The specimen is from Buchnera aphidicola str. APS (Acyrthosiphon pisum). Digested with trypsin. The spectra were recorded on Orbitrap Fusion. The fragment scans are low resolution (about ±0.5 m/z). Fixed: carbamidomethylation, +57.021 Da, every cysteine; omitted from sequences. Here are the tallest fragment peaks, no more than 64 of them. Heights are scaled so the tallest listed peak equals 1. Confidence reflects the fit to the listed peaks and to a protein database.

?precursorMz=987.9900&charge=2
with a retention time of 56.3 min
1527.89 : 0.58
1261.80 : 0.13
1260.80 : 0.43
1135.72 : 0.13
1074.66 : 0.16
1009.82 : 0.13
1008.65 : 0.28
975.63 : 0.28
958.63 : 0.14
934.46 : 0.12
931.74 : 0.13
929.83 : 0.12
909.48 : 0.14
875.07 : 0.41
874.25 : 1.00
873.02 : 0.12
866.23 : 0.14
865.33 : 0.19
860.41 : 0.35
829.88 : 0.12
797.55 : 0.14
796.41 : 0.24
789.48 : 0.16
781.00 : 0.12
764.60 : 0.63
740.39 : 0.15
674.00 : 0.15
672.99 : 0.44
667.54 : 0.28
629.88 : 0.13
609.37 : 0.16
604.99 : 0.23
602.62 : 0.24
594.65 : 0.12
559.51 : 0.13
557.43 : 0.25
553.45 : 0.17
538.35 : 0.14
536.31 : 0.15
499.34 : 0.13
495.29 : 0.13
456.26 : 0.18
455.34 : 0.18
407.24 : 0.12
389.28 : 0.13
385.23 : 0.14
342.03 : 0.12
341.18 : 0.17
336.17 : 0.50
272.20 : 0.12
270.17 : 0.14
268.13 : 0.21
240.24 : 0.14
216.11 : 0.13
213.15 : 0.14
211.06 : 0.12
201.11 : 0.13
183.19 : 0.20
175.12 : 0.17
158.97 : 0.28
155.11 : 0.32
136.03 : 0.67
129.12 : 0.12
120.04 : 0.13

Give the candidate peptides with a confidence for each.
IDPGWNGNIVLEMFNAGK [0.99]

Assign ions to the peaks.
120.04 (imm(F)) | 129.12 (y1-18) | 158.97 (imm(W)) | 201.11 (a2) | 211.06 (b2-18) | 389.28 (y4) | 536.31 (y5) | 667.54 (y6) | 740.39 (b7) | 796.41 (y7) | 797.55 (y7 isotope) | 874.25 (y16^2) | 909.48 (y8) | 931.74 (y17^2) | 1008.65 (y9) | 1009.82 (y9 isotope)

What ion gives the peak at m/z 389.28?
The m/z 389.28 peak is y4, meaning the last 4 residues (NAGK), charge 1+.

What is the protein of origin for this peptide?
dCTP deaminase (dcd, P57209), residues 127 to 144.

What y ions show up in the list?
y4, y5, y6, y7, y8, y9, y16 and y17.